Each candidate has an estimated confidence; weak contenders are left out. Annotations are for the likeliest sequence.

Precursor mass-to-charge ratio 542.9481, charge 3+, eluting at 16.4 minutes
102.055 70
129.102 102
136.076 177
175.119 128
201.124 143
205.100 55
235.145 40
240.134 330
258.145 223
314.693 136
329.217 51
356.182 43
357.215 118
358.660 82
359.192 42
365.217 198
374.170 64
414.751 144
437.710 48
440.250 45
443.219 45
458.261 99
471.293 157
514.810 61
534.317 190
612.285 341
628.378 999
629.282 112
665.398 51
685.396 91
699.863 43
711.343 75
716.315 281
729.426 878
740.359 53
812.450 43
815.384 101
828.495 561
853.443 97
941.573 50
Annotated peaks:
102.055,a1
175.119,y1
201.124,a2
358.660,y6(2+)
443.219,y3
629.282,y5
665.398,b6-18
699.863,y12(2+)
716.315,y6
812.450,b7
815.384,y7
First choice: EVVKNIEVSGEMHR - high
Modifications: none; Elemental formula: C68H115N21O23S; Theoretical neutral mass: 1625.8195 Da; Explained intensity: 17%; Bonds covered: 6 of 13; From protein: Glycosyl transferase family 2 (Celly_2562, F0RIN5); Observed mass: 1625.822 Da; Residues the ladder does not order: E1-V2, V3-E7, G10-E11, M12-H13
Probably co-isolated: GSIVTPLKDR, 2+, precursor 543.32. Ions: b3 258.145, b4 357.215, b5 458.261, y5 628.378, y6 729.426, y7 828.495, y8 941.573

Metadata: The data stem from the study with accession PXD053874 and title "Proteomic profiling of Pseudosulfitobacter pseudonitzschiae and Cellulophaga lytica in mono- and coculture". Organisms in this study: Cellulophaga lytica and Pseudosulfitobacter pseudonitzschiae. Recorded for this sample: material: cells from agar colonies; medium: RMAR agar (1.2% agar). Proteolysis was carried out with trypsin. MS/MS on Orbitrap Exploris 480, fragmentation by HCD.